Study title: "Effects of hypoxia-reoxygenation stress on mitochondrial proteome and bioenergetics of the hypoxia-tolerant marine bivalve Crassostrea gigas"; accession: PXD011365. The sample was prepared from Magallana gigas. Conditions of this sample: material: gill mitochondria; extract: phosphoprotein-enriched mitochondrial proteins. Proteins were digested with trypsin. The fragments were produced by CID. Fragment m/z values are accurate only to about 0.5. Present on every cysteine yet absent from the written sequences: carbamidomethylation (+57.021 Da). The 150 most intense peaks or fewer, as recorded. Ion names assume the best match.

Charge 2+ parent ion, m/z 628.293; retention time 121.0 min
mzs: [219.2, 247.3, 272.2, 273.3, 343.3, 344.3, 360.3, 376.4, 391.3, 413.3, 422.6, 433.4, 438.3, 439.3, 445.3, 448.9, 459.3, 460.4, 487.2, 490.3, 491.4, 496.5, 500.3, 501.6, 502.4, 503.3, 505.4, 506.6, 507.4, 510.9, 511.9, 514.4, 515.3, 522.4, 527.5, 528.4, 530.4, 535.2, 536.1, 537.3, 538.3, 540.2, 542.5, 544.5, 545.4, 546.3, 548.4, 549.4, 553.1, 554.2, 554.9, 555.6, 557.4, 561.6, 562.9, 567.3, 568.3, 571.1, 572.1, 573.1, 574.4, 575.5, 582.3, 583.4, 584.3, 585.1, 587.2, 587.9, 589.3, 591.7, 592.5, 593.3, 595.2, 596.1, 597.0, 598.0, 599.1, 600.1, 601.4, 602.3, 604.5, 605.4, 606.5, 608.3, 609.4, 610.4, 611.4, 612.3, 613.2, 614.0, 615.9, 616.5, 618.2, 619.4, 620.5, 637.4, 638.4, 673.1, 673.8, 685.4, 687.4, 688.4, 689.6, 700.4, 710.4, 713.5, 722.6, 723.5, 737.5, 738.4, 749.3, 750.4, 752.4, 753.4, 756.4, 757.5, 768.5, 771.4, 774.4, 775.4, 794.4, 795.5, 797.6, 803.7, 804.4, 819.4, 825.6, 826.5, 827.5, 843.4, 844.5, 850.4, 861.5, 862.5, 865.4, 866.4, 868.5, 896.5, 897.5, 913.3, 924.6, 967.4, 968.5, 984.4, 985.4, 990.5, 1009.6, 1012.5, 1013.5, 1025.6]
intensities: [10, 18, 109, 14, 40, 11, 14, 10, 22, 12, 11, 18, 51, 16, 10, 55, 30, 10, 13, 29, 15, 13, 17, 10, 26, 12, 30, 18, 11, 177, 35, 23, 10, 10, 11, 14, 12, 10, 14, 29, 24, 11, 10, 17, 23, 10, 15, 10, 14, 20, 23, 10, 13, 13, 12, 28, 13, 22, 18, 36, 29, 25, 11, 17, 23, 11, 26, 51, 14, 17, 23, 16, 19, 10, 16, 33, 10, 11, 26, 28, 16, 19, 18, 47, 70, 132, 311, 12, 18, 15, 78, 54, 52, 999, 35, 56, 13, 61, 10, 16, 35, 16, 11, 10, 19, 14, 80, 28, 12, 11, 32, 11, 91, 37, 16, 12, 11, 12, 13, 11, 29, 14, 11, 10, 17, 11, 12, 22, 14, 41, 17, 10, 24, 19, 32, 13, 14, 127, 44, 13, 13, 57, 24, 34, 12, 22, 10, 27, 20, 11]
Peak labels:
y2 +PR 272.2
y3 +A 343.3
y4 +F 490.3
y5 +M[+15.9949] 637.4
y6 +D 752.4
y7 +L 865.4
y8 +F 1012.5
b3 +QDF 391.3
b8 984.4
b5-H2O 601.4
b5-NH3 602.3
b6-NH3 749.3
b7-NH3 896.5
b8-NH3 967.4
prec-H2O++ 619.4
y5 M+1 638.4
b6-NH3 M+1 750.4
y6 M+1 753.4
y7 M+1 866.4
b7-NH3 M+1 897.5
b8-NH3 M+1 968.5
b8 M+1 985.4
y8 M+1 1013.5
Assignment: QDFLDM[+15.9949]FAPR (99%)
Modified residues: oxidation on M6 | Calculated monoisotopic mass: 1254.5703 Da | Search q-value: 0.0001 | Residues whose order the peaks leave open: Q1-D2, P9-R10